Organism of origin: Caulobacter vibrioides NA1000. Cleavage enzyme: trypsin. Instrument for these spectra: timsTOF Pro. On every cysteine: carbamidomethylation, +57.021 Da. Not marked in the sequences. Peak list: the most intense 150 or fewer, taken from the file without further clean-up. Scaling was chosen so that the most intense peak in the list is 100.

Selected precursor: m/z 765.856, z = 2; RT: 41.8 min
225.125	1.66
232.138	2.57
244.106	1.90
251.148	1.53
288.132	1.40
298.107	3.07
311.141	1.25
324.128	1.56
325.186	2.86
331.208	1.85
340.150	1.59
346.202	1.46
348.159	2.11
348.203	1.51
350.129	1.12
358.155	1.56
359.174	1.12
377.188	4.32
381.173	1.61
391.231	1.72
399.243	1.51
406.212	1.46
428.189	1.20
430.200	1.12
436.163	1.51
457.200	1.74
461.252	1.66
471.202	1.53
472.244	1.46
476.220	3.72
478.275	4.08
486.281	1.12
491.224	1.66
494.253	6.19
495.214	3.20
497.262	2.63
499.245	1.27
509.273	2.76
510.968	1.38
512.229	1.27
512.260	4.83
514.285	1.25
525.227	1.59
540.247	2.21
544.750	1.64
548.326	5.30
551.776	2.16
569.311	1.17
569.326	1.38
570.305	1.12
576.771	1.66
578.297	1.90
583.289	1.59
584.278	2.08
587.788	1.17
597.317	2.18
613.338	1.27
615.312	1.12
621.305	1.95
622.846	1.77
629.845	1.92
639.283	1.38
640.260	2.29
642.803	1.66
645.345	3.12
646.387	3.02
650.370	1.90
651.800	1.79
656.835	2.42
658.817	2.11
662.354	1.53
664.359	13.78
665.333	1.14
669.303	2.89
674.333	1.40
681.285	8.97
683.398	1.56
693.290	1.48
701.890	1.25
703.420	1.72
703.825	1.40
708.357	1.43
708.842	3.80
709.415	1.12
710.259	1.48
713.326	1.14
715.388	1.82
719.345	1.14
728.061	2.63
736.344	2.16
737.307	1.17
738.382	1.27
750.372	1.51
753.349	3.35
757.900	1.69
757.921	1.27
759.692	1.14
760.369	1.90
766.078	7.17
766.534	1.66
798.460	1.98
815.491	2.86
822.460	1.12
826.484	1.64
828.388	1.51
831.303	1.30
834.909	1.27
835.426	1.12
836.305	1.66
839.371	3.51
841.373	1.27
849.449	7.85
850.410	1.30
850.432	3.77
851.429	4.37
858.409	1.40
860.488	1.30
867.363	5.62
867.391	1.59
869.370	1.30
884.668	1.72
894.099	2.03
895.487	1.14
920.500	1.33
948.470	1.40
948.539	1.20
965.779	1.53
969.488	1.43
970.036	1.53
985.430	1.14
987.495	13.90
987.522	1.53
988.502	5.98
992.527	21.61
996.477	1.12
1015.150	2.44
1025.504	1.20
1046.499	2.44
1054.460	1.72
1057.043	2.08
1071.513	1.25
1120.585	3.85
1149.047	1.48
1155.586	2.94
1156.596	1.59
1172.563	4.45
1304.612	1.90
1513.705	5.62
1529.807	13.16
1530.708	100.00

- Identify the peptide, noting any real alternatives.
  DLEADHWWFVGR (99%)

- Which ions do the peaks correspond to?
  232.138 [y2]; 331.208 [y3]; 340.150 [b3-H2O]; 358.155 [b3]; 461.252 [y4-NH3]; 478.275 [y4]; 494.253 [y7(2+)]; 642.803 [y10-H2O(2+)]; 651.800 [y10(2+)]; 664.359 [y5]; 681.285 [b6]; 708.357 [y11(2+)]; 839.371 [a7]; 850.432 [y6]; 867.363 [b7]; 987.495 [y7]; 988.502 [y7 13C]; 1530.708 [precursor]

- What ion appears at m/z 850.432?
  That's y6 at m/z 850.432, in other words the last 6 residues (WWFVGR), charge 1+.

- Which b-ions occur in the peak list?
  b3, b6 and b7.